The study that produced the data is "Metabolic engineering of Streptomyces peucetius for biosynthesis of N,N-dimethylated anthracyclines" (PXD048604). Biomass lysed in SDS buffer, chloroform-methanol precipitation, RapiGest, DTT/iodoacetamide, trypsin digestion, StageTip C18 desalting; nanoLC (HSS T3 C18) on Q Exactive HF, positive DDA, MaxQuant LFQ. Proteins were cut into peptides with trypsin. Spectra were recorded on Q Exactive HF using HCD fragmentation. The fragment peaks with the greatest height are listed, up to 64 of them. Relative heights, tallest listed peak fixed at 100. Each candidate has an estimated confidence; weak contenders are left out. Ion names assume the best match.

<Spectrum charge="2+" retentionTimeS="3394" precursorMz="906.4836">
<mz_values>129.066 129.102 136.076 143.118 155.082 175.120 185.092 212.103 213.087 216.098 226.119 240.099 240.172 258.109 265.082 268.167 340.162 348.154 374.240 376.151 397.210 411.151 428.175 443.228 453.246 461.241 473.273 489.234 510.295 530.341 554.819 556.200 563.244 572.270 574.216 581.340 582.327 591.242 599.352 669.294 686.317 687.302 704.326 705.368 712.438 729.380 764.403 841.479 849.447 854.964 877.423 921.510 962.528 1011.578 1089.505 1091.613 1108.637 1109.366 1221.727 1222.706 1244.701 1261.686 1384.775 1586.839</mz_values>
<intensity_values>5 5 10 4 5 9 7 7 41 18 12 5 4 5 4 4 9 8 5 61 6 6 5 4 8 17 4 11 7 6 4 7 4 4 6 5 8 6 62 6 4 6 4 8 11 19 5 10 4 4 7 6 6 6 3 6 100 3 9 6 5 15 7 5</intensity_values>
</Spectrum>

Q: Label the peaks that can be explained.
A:
- y10, 1108.637
- y5, 599.352
- internal-PDY, 376.151
- internal-PD, 213.087
- b2, 216.098
- internal-PQ, 226.119
- y6, 712.438
- internal-PDYL, 489.234
- Y immonium, 136.076
- y7, 841.479
- y11, 1221.727
- internal-PQN, 340.162
- internal-LPQN, 453.246
- y5-NH3, 582.327
- internal-NP, 212.103
- internal-PGIEL, 510.295
- internal-PD-CO, 185.092
- y12, 1384.775
- b5, 591.242
- y9, 1011.578
- b5-NH3, 574.216
- y10-NH3, 1091.613
- b6-NH3, 687.302
- internal-PGIE, 397.210
- b4-NH3, 411.151
- y1-H2O, 129.102
- b4, 428.175
- internal-PG, 155.082
- y3, 374.240
- b6-H2O, 686.317
- y10^2, 554.819
- b6, 704.326
- a5, 563.244
- internal-LPG, 268.167

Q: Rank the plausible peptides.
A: TNPDYLPGIELPQNLK - very high

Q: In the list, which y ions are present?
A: y3, y5, y6, y7, y9, y10, y11 and y12.

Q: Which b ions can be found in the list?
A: b2, b4, b5 and b6.